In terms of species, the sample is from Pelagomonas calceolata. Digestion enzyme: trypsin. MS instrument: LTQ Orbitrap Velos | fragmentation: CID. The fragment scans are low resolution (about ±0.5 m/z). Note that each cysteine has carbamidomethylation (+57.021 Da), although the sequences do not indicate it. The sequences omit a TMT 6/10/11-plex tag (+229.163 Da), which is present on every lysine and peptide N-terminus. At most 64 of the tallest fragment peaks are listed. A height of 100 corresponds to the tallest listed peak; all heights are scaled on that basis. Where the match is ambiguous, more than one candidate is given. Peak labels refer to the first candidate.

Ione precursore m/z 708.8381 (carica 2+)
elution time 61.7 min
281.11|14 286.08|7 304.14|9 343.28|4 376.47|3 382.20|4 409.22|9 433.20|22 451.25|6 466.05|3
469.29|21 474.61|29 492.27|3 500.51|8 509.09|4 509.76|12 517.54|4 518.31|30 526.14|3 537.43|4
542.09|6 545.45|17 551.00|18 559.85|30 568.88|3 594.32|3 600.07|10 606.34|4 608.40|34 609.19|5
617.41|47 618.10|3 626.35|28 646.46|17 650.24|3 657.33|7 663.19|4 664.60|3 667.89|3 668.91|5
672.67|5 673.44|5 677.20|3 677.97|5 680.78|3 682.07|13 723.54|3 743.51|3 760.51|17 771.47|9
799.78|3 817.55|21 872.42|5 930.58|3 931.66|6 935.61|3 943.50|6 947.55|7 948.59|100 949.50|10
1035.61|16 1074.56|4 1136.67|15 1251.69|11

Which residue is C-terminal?
Phenylalanine, written F.

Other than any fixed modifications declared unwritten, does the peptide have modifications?
Negative.

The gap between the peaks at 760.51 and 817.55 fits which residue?
The observed gap, 57.04, agrees with the residue mass of glycine (G), 57.02.

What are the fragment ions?
281.11 y2, 343.28 b1, 382.20 y3, 451.25 y4-H2O, 469.29 y4, 517.54 a3, 545.45 b3, 646.46 b4, 657.33 y6, 743.51 b5-NH3, 760.51 b5, 771.47 y7, 817.55 b6, 872.42 y8, 930.58 b7-H2O, 931.66 b7-NH3, 943.50 y9, 948.59 b7, 949.50 b7 M+1, 1035.61 b8, 1074.56 y10, 1136.67 b9, 1251.69 b10

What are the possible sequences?
IMATNGMSTDF
ID confidence: 0.99

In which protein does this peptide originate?
Mesencephalic astrocyte-derived neurotrophic factor homolog (PCAL00307_LOCUS3652, A0A7S3ZMQ0), residues 299 to 309; number of other genes with the same peptide: 2.

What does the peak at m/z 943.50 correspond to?
The peak at m/z 943.50 is the ion y9, which here means the last 9 residues (ATNGMSTDF), charge 1+.

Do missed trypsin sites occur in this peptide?
None were missed.